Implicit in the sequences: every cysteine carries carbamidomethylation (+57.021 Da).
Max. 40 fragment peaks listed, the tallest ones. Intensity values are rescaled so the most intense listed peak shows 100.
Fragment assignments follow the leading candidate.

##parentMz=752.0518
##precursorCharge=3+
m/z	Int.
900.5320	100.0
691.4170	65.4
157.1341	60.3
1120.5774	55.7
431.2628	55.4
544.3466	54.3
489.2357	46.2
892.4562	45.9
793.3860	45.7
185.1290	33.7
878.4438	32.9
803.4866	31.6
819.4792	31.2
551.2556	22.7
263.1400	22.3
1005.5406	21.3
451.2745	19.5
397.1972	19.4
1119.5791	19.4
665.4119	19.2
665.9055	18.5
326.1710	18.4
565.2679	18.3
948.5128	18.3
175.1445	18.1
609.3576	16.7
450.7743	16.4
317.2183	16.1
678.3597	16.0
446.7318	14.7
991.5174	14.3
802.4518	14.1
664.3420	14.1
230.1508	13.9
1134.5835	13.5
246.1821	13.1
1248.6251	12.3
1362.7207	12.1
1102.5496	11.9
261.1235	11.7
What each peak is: no assignments
Peptide call: no confident match
Precursor neutral mass: 2253.134 Da

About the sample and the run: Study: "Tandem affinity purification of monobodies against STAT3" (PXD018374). The origin of the sample is Homo sapiens. Tandem affinity purification of tagged monobodies against STAT3 from two human leukemia cell lines to test target specificity. Each lane of the SDS-PAGE gel was cut into 4 slices, giving 16 samples. The design is an affinity-enrichment experiment using two monobodies in Jurkat and K562 cells. Spectra were acquired on Q Exactive.